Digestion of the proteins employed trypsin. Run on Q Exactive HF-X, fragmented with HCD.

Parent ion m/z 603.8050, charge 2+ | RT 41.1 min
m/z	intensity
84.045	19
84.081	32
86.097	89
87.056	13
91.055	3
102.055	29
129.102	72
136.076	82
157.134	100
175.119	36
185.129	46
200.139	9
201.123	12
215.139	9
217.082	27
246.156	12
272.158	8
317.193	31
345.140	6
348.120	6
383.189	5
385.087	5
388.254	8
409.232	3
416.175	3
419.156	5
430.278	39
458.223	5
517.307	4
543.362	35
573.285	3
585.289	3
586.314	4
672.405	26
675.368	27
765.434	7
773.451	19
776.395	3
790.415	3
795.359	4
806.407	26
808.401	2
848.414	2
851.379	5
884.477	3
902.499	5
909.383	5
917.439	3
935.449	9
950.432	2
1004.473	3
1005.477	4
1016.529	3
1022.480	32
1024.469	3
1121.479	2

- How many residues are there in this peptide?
  It contains 11 residues.

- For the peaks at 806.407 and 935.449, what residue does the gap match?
  A difference of 129.042 is observed; it matches glutamate (E), residue mass 129.043.

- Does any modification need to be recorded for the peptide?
  No.

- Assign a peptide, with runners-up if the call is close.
  ALSEMASEQLK (confidence 0.99)

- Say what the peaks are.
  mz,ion
84.045,imm E-H2O
84.081,imm K-NH3
86.097,imm L/I
102.055,imm E
129.102,y1-H2O
157.134,a2
185.129,b2
272.158,b3
345.140,int. SEQ
348.120,int. SEM
383.189,b4-H2O
388.254,y3
416.175,int. ASEQ
419.156,int. SEMA
586.314,y5-H2O
675.368,y6
806.407,y7
917.439,y8-H2O
935.449,y8
1004.473,y9-H2O
1022.480,y9
Looks chimeric with: AKEESSYNETELLAAR [z=3] - y1 175.119, b2 200.139, y2 246.156, y3 317.193, y4 430.278, b4 458.223, y5 543.362, y6 672.405, y7 773.451, y8 902.499, y9 1016.529